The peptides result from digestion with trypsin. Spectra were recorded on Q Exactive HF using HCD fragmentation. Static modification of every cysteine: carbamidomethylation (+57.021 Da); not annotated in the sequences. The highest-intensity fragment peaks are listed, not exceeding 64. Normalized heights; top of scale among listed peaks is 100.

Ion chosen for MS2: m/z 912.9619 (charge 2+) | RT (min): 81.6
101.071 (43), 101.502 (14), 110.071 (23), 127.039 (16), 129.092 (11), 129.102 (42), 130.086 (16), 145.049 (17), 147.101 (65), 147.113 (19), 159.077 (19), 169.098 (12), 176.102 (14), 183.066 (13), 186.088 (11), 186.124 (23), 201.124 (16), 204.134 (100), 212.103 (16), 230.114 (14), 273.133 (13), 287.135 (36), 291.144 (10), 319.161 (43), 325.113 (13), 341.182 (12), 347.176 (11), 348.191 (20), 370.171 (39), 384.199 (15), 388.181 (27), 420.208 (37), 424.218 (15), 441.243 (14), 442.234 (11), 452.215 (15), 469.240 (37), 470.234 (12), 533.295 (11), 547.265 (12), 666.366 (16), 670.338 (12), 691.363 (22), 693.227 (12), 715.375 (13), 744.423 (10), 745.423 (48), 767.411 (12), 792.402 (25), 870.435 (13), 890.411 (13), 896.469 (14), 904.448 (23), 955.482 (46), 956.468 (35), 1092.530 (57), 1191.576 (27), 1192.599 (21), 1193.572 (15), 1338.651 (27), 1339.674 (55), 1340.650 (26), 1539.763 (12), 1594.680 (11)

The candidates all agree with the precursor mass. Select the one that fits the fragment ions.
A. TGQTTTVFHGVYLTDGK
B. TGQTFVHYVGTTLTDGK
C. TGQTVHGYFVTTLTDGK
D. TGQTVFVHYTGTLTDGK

D - TGQTVFVHYTGTLTDGK. Per candidate, the matched b and y ions number 8 for A, 10 for B, 10 for C and 15 for D.

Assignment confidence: almost certain, 99%
Annotation: 147.113 (y1), 204.134 (y2), 319.161 (y3), 420.208 (y4), 533.295 (y5), 691.363 (y7), 792.402 (y8), 955.482 (y9), 1092.530 (y10), 1338.651 (y12), 159.077 (b2), 287.135 (b3), 388.181 (b4), 870.435 (b8), 1191.576 (b11), 129.102 (y1-H2O), 130.086 (y1-NH3), 186.124 (y2-H2O), 370.171 (b4-H2O), 469.240 (b5-H2O), 715.375 (b7-H2O), 904.448 (p-NH3^2+), 186.088 (GQ internal), 201.124 (TV internal), 212.103 (QT-H2O internal), 230.114 (QT internal), 348.191 (TVF internal), 547.265 (FVHY internal), 101.071 (immonium Q), 110.071 (immonium H)